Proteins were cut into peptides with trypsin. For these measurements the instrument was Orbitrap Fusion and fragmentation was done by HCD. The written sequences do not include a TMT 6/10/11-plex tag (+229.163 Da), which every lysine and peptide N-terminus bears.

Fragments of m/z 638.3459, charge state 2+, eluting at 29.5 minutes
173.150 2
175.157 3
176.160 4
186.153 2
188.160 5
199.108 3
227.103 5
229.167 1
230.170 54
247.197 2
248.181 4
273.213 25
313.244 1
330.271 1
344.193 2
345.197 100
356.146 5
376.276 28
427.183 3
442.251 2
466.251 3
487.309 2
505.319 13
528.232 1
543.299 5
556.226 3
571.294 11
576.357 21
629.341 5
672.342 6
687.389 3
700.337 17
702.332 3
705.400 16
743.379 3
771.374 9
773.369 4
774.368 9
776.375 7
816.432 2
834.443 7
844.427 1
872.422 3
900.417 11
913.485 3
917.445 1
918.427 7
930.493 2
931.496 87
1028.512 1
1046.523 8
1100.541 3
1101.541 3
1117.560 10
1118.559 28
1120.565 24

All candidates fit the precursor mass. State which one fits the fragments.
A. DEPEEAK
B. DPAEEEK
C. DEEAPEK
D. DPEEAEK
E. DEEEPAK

D = DPEEAEK.

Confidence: 0.99
What each peak is: internal-PE-CO (199.108), internal-PE (227.103), whole tag (230.170), b1 (345.197), internal-PEE (356.146), y1 (376.276), internal-PEEA (427.183), b2 (442.251), y6++ (466.251), y2-H2O (487.309), y2 (505.319), a3 (543.299), internal-PEEAE (556.226), b3 (571.294), y3 (576.357), parent-H2O++ (629.341), a4 (672.342), y4-H2O (687.389), b4 (700.337), y4 (705.400), a5 (743.379), b5 (771.374), y5-H2O (816.432), y5 (834.443), a6 (872.422), b6 (900.417), y6-H2O (913.485), y6 (931.496)